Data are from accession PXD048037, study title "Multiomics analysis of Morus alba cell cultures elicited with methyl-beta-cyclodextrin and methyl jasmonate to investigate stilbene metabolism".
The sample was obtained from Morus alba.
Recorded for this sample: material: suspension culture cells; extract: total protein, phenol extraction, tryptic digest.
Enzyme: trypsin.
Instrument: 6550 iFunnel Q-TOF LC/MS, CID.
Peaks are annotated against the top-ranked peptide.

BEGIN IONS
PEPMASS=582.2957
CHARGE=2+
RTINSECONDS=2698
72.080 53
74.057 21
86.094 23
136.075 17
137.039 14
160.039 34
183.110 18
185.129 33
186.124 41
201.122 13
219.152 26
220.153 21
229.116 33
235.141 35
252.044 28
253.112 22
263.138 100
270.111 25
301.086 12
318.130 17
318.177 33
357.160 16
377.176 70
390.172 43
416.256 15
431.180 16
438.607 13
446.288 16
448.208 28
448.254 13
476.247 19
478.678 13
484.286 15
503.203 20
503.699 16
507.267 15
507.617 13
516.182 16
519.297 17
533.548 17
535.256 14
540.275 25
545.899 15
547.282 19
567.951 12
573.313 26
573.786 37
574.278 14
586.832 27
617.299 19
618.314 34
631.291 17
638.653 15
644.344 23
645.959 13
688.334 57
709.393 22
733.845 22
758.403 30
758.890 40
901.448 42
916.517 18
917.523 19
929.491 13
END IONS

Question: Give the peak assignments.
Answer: 253.112 = y2 +AY | 390.172 = y3 +H | 617.299 = y6 +GGI | 688.334 = y7 +A | 901.448 = y9 +NV | 263.138 = b2 +VY | 377.176 = b3 +N | 476.247 = b4 +V | 547.282 = b5 +A | 235.141 = a2 | 448.254 = a4 | 573.786 = p-NH3++ | 72.080 = imm V | 86.094 = imm L/I | 136.075 = imm Y

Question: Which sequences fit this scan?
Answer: VYNVAGGIHAY
Conf.: secure

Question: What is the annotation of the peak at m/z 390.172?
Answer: m/z 390.172 represents y3, namely the last 3 residues (HAY), charge 1+.

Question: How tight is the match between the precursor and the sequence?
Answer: From the calculated m/z, 582.2958, an error of -0.2 ppm follows.